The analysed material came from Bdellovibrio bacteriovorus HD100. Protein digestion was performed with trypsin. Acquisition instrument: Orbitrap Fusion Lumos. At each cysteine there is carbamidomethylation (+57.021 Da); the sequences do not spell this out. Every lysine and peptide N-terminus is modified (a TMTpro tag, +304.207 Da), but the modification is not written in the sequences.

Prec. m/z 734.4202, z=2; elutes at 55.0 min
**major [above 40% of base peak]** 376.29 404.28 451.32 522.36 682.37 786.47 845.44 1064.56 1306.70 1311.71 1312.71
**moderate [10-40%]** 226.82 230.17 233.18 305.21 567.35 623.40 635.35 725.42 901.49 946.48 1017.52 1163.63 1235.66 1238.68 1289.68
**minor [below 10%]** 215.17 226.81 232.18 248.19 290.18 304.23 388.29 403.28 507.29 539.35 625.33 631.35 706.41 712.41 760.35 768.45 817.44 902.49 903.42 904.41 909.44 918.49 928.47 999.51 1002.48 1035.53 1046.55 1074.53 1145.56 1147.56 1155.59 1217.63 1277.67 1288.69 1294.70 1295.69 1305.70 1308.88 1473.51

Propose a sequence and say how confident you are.
VYDYTAK, probability 0.99

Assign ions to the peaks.
tag ion: 305.21
a1: 376.29
b1: 404.28
y1: 451.32
y2: 522.36
a2: 539.35
b2: 567.35
y3: 623.40
b3: 682.37
parent-H2O^2+: 725.42
y4-H2O: 768.45
y4: 786.47
a4: 817.44
b4: 845.44
y5: 901.49
a5: 918.49
b5-H2O: 928.47
b5: 946.48
b6-H2O: 999.51
b6: 1017.52
y6-H2O: 1046.55
y6: 1064.56

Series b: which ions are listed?
b1, b2, b3, b4, b5 and b6.

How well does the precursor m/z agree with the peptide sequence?
The calculated value is m/z 734.4206, and the resulting error is -0.5 ppm.